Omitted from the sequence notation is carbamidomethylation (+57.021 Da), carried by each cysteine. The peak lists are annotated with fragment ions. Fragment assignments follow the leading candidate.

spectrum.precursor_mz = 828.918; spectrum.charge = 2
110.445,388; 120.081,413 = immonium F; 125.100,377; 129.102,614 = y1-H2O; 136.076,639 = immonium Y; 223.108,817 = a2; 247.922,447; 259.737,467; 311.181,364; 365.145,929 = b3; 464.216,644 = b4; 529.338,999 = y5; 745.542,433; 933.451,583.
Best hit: SYNVIFMGTDPSVVK (tentative)
Measured neutral mass: 1655.821 Da

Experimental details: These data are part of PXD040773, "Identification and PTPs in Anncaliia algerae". Sample source (organism): Anncaliia algerae. Experimental condition: material: purified polar tubes from germinated spores; extract: total extract: 2.5% SDS with 100 mM DTT. Proteins were subjected to digestion with trypsin. Tandem mass spectra were obtained on Q Exactive HF by means of HCD fragmentation.